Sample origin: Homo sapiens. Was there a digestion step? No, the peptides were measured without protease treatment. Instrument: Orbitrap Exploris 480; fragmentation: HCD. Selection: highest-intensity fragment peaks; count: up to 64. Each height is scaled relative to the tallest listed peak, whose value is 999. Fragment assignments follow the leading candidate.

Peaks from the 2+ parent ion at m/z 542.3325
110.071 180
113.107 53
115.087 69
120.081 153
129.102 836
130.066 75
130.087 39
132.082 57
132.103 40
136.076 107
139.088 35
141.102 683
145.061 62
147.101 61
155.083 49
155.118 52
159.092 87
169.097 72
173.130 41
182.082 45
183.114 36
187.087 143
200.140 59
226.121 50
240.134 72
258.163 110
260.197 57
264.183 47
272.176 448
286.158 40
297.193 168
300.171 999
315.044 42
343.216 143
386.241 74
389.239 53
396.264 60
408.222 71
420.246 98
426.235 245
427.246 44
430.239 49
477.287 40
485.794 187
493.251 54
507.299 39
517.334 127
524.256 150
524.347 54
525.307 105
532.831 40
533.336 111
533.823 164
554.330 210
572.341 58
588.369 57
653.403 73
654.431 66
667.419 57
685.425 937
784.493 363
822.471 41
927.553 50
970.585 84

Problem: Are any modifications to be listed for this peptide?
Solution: No, none.

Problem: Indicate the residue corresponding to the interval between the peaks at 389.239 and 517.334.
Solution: The separation is 128.095, consistent with lysine (K) at residue mass 128.095.

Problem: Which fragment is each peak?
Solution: 132.10 y1 +L, 260.20 y2 +K, 389.24 y3 +E, 517.33 y4 +K, 588.37 y5 +A, 685.43 y6 +P, 343.22 y6²⁺, 784.49 y7 +V, 485.79 y8²⁺ +W, 300.17 b2 +IW, 667.42 y6-H2O, 272.18 a2, 533.82 precursor-NH3²⁺, 141.10 int. PA-CO, 169.10 int. PA, 200.14 int. AK, 297.19 int. PAK, 386.24 int. KEK, 426.24 int. PAKE, 554.33 int. PAKEK, 159.09 Imm-W

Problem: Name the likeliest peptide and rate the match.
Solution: IWVPAKEKL
Reliability: 99%

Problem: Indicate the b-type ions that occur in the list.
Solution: b2.

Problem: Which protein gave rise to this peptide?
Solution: Disks large homolog 1 (DLG1, Q12959), residues 896 to 904.

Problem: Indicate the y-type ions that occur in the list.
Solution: y1, y2, y3, y4, y5, y6, y7 and y8.